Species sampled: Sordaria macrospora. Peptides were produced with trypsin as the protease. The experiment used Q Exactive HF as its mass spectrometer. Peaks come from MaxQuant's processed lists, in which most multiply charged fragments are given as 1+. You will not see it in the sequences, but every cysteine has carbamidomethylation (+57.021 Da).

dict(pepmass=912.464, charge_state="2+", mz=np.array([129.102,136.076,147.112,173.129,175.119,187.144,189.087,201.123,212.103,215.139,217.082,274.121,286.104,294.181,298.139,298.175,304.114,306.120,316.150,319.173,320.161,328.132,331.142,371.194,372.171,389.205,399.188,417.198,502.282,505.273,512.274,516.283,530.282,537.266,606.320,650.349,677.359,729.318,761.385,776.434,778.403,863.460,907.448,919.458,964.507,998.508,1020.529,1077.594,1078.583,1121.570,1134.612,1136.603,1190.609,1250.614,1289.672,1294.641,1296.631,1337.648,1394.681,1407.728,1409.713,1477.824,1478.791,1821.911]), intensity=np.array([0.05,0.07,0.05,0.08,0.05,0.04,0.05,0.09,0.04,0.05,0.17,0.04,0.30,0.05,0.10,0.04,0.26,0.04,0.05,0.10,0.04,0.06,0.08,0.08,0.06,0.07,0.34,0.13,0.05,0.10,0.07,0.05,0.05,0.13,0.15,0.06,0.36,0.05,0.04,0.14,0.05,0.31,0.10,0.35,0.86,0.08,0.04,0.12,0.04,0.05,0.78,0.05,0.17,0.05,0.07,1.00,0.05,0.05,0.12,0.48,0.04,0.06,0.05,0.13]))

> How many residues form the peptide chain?
The peptide is 18 residues long.

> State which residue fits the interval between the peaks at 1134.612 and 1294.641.
Gap: 160.029 | Match: cysteine (C) with carbamidomethylation | Residue mass: 160.031

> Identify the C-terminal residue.
R, that is, arginine.

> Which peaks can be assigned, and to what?
ion	m/z
y(1)	175.119
y(3)	319.173
y(5)	505.273
y(6)	606.320
y(7)	677.359
y(8)	776.434
y(9)	863.460
y(10)	964.507
y(11)	1077.594
y(12)	1134.612
y(13)	1294.641
y(14)	1407.728
b(2)	217.082
b(3)	304.114
b(4)	417.198
b(5)	530.282
b(3)-H2O	286.104
b(4)-H2O	399.188
b(5)-H2O	512.274
b(7)-H2O	729.318
a(2)	189.087
a(4)	389.205
internal-SI-CO	173.129
internal-IT-CO	187.144
internal-SI	201.123
internal-IT	215.139
internal-LC	274.121
internal-LCG	331.142

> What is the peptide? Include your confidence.
SESILCGITSVATSVSGR
ID confidence: high